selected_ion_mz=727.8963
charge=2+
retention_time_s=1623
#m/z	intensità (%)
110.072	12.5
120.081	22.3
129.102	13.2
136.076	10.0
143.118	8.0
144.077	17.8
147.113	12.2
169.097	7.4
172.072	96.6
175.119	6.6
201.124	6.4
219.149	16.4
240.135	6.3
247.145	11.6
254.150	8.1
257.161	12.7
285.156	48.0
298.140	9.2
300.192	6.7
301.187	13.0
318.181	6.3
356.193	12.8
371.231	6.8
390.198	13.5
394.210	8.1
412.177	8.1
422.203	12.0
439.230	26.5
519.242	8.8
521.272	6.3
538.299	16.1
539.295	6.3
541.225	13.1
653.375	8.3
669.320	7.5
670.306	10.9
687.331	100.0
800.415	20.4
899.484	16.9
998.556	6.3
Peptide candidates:
#1 [Carbamidomethyl]-GGIATVVIPAENEK: fair
Precursor neutral mass: 1453.778 Da
Marked peaks:
  129.102 y1-H2O
  144.077 a2
  147.113 y1
  169.097 PA internal
  172.072 b2
  201.124 TV internal
  257.161 a3
  285.156 b3
  298.140 PAE internal
  300.192 TVV internal
  356.193 b4
  371.231 ATVV internal
  390.198 y3
  439.230 b5-H2O
  519.242 y4
  538.299 b6-H2O
  541.225 PAENE internal
  669.320 y6-H2O
  670.306 y6-NH3
  687.331 y6
  800.415 y7
  899.484 y8
  998.556 y9

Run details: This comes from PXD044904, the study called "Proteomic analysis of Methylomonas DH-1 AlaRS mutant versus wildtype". Sample: Methylomonas sp. Sample conditions: strain: DH-1; material: cells; medium: nitrate mineral salts medium with 20% methane. Digestion: trypsin. Spectra from Q Exactive Plus, fragmentation method HCD.